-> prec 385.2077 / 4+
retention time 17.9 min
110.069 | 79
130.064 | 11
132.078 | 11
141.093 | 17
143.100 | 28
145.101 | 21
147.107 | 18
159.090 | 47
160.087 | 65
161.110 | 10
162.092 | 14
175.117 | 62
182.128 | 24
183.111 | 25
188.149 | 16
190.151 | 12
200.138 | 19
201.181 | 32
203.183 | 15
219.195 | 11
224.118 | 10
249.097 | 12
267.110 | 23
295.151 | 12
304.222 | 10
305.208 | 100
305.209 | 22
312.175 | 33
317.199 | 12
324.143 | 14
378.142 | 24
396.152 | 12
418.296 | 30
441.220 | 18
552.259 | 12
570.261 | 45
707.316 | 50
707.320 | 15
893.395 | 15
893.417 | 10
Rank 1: [iTRAQ8plex]-IQVWHEEHR
Confidence in the match: 0.99
Formula: C62[13C]7H104N21[15N]O18 | Calculated mass: 1536.8104 Da | Intensity explained: 41% | Protein: Moesin (Msn, P26041) | Protein positions: 172-180 | Protein's organism: Mus musculus | Observed mass: 1536.802 Da
Ions assigned:
  175.12 y1
  312.18 y2
  441.22 y3
  570.26 y4
  707.32 y5
  893.40 y6
  418.30 b1
  295.15 y2-NH3
  378.14 HEE-H2O internal
  396.15 HEE internal
  110.07 immonium H
  159.09 immonium W
  305.21 whole tag

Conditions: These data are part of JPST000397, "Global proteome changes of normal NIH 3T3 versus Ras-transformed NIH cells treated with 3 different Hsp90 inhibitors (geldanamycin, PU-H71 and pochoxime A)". Sampled organism(s): Mus musculus. Cell pellets after 24 h inhibitor or DMSO treatment; tryptic digestion, iTRAQ 8-plex labelling, peptide fractionation, LC-MS/MS on TripleTOF 5600, quantification with ProteinPilot. Conditions of this sample: material: cultured fibroblast cells; time: 24 h treatment; medium: DMEM with 10% fetal bovine serum; mixed in run: normal NIH-3T3 and Ras-transformed NIH-3T3 cells treated with vehicle (DMSO), geldanamycin, PU-H71 or pochoxime A. Protein digestion was performed with trypsin. Instrument | TripleTOF 5600.